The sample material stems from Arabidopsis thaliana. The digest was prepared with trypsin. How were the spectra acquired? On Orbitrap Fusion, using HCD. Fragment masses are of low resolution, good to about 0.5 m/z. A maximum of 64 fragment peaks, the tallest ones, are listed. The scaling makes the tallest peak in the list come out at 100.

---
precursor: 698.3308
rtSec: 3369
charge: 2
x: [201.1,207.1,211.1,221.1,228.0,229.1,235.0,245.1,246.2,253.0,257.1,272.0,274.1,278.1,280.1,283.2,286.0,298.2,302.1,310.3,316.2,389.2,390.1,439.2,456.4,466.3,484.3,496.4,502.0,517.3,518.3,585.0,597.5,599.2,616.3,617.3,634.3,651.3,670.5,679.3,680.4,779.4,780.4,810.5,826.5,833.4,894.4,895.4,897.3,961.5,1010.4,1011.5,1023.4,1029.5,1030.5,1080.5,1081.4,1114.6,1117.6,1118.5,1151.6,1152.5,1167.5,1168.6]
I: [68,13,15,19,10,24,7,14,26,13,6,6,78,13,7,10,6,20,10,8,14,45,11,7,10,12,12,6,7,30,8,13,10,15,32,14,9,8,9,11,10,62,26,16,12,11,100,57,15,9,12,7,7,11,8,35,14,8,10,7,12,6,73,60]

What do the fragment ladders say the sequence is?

For precursor m/z 698.3308 and charge 2+: neutral mass 1394.647 Da.

y ladder, read from the C-terminal end, beginning with water plus a proton (19.018):
y2 274.1: +255.1 = possibly R + V
y3 389.2: +115.1 = D
y4 517.3: +128.1 = K/Q
y5 616.3: +99.0 = V
y6 779.4: +163.1 = Y
y7 894.4: +115.0 = D
y8 1080.5: +186.1 = W
y9 1167.5: +87.0 = S
MH+ - last y ion: 228.2 = possibly D + L/I, or E + V, or M + P, or N + N

b series, read from the N-terminus, beginning at a proton (1.007):
b2 229.1: +228.1 = possibly D + L/I, or E + V, or M + P, or N + N
b3 316.2: +87.1 = S

From these steps alone: [228.1 Da]SWDYV(K/Q)D[255.1 Da].

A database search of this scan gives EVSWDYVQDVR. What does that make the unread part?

The gap of 228.1 is EV, calculated 228.111.
The gap of 255.1 is VR, calculated 255.170.
Calculated mass 1394.647 Da; observed 1394.647 Da.

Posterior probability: 99%
Peak labels: 894.4 -> y7, 274.1 -> y2, 1167.5 -> y9, 201.1 -> a2, 779.4 -> y6, 1168.6 -> y9 iso1, 895.4 -> y7 iso1, 389.2 -> y3, 1080.5 -> y8, 616.3 -> y5, 517.3 -> y4, 229.1 -> b2, 298.2 -> b3-H2O, 599.2 -> b5-H2O, 211.1 -> b2-H2O, 316.2 -> b3, 617.3 -> y5 iso1, 1081.4 -> y8 iso1, 484.3 -> b4-H2O, 390.1 -> y3 iso1, 518.3 -> y4 iso1, 257.1 -> y2-NH3